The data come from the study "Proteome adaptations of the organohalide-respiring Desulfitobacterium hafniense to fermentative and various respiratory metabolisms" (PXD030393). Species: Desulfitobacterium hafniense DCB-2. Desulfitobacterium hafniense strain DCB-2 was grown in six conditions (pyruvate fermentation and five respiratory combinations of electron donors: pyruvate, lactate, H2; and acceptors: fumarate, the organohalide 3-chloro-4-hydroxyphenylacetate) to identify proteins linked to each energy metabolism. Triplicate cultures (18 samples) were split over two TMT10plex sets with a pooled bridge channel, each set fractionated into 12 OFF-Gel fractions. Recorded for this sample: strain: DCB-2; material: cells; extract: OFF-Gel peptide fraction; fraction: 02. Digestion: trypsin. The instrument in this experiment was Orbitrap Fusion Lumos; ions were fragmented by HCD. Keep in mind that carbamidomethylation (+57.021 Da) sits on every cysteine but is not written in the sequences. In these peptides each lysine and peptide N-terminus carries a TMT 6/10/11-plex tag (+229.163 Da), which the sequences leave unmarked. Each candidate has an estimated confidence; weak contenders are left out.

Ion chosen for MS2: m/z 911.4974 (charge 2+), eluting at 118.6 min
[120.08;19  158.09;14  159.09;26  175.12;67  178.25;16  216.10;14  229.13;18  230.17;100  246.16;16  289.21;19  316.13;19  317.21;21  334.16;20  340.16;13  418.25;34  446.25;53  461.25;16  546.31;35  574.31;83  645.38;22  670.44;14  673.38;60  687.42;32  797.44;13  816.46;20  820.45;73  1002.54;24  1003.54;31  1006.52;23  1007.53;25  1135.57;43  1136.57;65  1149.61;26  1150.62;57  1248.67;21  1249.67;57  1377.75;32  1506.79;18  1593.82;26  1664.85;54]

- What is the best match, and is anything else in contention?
  SEQVFWELISQAR (99%)

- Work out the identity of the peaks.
  120.08 immonium F; 158.09 y(1)-NH3; 159.09 immonium W; 175.12 y(1); 216.10 SQ internal; 229.13 y(2)-NH3; 230.17 intact tag; 246.16 y(2); 289.21 a(1); 316.13 WE internal; 317.21 b(1); 334.16 FW internal; 418.25 a(2); 446.25 b(2); 461.25 y(4); 546.31 a(3); 574.31 b(3); 645.38 a(4); 673.38 b(4); 687.42 y(6); 816.46 y(7); 820.45 b(5); 1002.54 y(8); 1006.52 b(6); 1007.53 b(6) iso1; 1135.57 b(7); 1149.61 y(9)

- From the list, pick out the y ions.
  y1, y2, y4, y6, y7, y8 and y9.

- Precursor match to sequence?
  theoretical_mz=911.4885; error=+9.8 ppm.

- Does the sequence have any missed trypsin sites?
  None present.